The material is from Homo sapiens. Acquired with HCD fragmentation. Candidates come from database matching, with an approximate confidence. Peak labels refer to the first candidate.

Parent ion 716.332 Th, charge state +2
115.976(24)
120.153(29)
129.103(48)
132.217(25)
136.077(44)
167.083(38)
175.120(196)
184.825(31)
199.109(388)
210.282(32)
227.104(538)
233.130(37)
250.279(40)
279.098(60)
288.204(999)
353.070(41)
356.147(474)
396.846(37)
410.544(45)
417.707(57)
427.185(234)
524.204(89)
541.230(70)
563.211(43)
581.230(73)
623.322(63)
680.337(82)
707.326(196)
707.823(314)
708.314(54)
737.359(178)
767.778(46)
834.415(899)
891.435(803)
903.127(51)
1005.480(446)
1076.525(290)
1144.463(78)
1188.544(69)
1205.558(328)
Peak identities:
y2 288.204
y8 834.415
y9 891.435
b2 227.104
b3 356.147
y10 1005.480
a2 199.109
y12 1205.558
parent-NH3++ 707.823
y11 1076.525
b4 427.185
y1 175.120
parent-H2O++ 707.326
y7 737.359
b5-NH3 524.204
y6 680.337
b12 1144.463
b6-NH3 581.230
b5 541.230
y12-NH3 1188.544
y5 623.322
internal YD 279.098
y8++ 417.707
immonium Y 136.077
Top candidate: PEEANGPGGGYDLR
ID confidence: confident, 99%
Chemical formula: C60H90N18O23; Matched intensity: 92%; Protein: SH3 and cysteine-rich domain-containing protein (STAC, Q99469); Stretches of unproven order: P1-E2, G10-D12